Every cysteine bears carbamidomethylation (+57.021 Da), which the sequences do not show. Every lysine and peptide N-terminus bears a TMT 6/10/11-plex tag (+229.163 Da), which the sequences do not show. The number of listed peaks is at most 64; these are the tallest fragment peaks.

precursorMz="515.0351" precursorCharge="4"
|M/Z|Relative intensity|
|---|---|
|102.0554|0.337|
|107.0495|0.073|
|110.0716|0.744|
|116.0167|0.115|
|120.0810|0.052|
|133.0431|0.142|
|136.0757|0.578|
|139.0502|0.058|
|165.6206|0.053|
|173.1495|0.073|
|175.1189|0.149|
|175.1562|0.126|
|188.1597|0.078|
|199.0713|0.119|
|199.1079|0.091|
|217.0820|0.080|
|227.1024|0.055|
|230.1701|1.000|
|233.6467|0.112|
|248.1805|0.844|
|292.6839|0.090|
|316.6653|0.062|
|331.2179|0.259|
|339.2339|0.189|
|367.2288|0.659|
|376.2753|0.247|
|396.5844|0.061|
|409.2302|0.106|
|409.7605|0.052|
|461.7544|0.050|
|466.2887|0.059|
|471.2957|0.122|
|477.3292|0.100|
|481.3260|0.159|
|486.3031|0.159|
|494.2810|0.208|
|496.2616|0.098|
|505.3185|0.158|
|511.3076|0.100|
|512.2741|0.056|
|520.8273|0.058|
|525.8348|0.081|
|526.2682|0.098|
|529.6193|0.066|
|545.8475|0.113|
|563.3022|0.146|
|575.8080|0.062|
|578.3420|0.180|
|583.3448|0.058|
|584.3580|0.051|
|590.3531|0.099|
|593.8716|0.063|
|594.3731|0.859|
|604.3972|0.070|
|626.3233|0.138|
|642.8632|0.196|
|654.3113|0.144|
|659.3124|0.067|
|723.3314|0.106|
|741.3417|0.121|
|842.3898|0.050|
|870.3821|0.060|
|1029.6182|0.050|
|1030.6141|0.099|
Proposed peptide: TYCSEPEKVEK
Chance of being right: 99%
Mass error: -0.3 ppm
Intensity explained: 43%
Bonds covered: 9 of 10
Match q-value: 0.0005
Species: Bos taurus
Peak labels:
| m/z | ion |
|---|---|
| 376.2753 | y1 |
| 505.3185 | y2 |
| 481.3260 | y4++ |
| 545.8475 | y5++ |
| 594.3731 | y6++ |
| 396.5844 | y6+++ |
| 331.2179 | b1 |
| 494.2810 | b2 |
| 654.3113 | b3 |
| 741.3417 | b4 |
| 870.3821 | b5 |
| 723.3314 | b4-H2O |
| 466.2887 | a2 |
| 842.3898 | a5 |
| 584.3580 | PEK internal |
| 102.0554 | immonium E |
| 133.0431 | immonium C(cam) |
| 136.0757 | immonium Y |
| 230.1701 | tag ion |

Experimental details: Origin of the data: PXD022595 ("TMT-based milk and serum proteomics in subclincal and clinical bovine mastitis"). organism=Bos taurus. Recorded for this sample: material: serum. Digestion was done with trypsin. Instrument = Q Exactive.